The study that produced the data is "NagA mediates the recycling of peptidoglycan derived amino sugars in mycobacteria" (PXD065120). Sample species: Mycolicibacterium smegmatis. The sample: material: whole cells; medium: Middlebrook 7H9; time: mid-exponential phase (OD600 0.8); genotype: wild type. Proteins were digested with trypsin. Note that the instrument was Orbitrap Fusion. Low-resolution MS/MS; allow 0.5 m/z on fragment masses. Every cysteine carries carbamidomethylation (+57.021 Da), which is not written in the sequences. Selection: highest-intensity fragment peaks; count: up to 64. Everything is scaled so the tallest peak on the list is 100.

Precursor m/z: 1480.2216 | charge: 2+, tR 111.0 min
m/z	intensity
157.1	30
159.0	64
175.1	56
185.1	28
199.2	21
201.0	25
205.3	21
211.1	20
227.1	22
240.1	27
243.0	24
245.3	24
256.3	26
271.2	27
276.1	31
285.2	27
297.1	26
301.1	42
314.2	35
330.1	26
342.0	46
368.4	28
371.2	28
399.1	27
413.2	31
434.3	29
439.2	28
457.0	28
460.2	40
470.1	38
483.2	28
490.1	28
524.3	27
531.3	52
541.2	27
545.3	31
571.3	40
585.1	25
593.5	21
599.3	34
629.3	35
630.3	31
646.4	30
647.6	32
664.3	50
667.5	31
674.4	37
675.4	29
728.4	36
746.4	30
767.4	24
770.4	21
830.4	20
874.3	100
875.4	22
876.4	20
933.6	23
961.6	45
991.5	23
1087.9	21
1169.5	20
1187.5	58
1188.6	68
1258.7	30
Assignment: DGQVGFAALDVFAAEPLAPESPLWSDEK
How sure: 90%
Chemical formula: C135H199N31O44
Monoisotopic mass: 2958.4287 Da
Precursor error: -0.0 ppm
Bonds covered: 8 of 27
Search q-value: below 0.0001
Measured neutral mass: 2958.429 Da
Residues the ladder does not order: D1-Q3, V4-A8, L9-L17, P19-E20, P22-L23, W24-D26, E27-K28
Assigned peaks: 276.1 y2, 664.3 y5, 874.3 y7, 961.6 y8, 1187.5 y10, 1258.7 y11, 301.1 b3, 746.4 b8, 1169.5 y10-H2O, 439.2 b5-H2O, 728.4 b8-H2O, 159.0 immonium W, 875.4 y7 13C